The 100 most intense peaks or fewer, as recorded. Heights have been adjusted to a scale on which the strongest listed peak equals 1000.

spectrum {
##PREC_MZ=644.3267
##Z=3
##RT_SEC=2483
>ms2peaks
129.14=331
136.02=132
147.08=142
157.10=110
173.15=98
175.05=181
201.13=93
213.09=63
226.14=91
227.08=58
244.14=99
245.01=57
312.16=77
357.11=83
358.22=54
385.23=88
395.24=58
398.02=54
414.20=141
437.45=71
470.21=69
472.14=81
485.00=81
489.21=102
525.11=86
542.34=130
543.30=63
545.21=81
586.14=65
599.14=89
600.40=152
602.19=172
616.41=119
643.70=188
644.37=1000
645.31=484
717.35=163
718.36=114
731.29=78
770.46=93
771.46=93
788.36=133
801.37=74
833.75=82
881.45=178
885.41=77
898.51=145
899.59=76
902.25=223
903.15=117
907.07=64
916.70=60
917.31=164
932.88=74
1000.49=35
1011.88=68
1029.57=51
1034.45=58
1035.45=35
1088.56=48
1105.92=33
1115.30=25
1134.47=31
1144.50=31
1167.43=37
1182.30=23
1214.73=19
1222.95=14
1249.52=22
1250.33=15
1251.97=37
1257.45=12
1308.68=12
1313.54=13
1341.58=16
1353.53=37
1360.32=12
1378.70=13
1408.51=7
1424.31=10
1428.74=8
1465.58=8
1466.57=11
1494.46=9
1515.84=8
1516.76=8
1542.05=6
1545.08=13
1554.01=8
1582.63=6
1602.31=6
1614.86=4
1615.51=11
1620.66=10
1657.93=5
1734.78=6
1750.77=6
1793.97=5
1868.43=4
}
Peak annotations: 175.05 -> y1 +R, 489.21 -> y4 +NAE, 602.19 -> y5 +L, 717.35 -> y6 +D, 788.36 -> y7 +A, 902.25 -> y16++, 414.20 -> b4, 542.34 -> b5 +Q, 770.46 -> b7 +ID, 898.51 -> b8 +Q, 1029.57 -> b9 +M, 1214.73 -> b11 +NA, 157.10 -> y1-H2O, 357.11 -> y3-H2O, 472.14 -> y4-NH3, 885.41 -> y8-NH3, 1144.50 -> y10-NH3, 543.30 -> b5 M+1, 899.59 -> b8 M+1
Sequences that fit: {"KATLQIDQMNADLNAER": 0.99}
Modified residues: none; Precursor mass error: +0.2 ppm; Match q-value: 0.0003; From protein: Myosin-9 (myh9.S, A0A1L8GGP5); Taxon: Xenopus laevis; Neutral mass: 1929.958 Da

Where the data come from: The specimen is from Xenopus laevis. Sample details: material: egg extract; extract: biotinylated H3.3 N-terminal tail peptide pull-down, streptavidin beads. Proteolysis: trypsin. The mass spectrometer used was Orbitrap Fusion, with HCD as the fragmentation method. Fragment masses are of low resolution, good to about 0.5 m/z.